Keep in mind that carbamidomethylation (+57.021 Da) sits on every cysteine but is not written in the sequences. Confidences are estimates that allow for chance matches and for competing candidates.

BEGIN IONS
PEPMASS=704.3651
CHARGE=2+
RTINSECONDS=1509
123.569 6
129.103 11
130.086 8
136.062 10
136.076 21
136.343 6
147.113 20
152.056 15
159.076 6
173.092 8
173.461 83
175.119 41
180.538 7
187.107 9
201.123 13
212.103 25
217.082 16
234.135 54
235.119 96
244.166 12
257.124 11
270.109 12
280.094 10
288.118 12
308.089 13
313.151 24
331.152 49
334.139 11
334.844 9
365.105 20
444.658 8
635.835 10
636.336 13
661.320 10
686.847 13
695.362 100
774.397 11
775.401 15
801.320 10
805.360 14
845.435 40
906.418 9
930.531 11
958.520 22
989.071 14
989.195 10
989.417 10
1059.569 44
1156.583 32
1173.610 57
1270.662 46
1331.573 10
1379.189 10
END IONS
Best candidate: HPNTIALEEVER - 0.99
Modified residues: none; Formula: C60H98N18O21; Error: +0.2 ppm; Bonds covered: 8 of 11; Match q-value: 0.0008; Neutral mass: 1406.716 Da; Order not fixed by the main ion series: E8-E11
Fragment ions:
ion	m/z
y1	175.119
int PN	212.103
b2	235.119
int PNT	313.151
b3-H2O	331.152
y11(2+)	635.835
y11(2+)+i	636.336
y5	661.320
precursor-H2O(2+)	695.362
y6	774.397
y7	845.435
y8	958.520
y9	1059.569
y10-NH3	1156.583
y10	1173.610
y11	1270.662

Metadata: The protein sample was treated with trypsin for digestion. The fragmentation method was HCD, and the measurements were made on Orbitrap Fusion.